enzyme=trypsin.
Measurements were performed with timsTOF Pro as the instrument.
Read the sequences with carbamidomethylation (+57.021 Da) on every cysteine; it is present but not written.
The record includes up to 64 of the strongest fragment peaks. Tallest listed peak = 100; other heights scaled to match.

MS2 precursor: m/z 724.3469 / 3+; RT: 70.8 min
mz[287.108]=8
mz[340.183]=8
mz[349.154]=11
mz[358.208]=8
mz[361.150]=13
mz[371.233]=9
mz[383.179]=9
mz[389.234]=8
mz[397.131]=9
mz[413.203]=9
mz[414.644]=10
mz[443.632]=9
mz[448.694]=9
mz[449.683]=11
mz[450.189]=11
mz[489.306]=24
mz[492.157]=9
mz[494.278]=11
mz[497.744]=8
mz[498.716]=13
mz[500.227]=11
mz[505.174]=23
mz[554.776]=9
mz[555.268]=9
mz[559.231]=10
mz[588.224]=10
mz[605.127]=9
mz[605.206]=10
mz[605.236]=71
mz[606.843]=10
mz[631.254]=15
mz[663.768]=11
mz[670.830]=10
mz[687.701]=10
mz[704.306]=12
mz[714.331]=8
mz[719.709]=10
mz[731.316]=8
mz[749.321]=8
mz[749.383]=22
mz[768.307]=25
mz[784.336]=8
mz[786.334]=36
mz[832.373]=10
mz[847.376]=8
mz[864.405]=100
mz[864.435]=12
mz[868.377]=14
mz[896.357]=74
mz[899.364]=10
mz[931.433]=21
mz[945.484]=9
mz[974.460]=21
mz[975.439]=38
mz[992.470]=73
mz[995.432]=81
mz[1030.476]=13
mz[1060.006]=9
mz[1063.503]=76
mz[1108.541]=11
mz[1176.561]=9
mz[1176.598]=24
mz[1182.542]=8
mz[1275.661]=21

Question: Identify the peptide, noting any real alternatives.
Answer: M(ox)PLSCYQVLAQDCTVELK (confidence 99%)

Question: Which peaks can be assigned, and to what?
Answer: 864.41 = y7, 995.43 = b8, 1063.50 = y9, 896.36 = b7, 992.47 = y8, 605.24 = b5, 975.44 = y8-NH3, 768.31 = b6, 1176.60 = y10, 749.38 = y6, 931.43 = b8-CH4SO, 974.46 = y8-H2O, 1275.66 = y11, 361.15 = int. LSC, 704.31 = b6-CH4SO, 371.23 = y3-H2O, 847.38 = y7-NH3, 389.23 = y3, 749.32 = int. PLSCYQ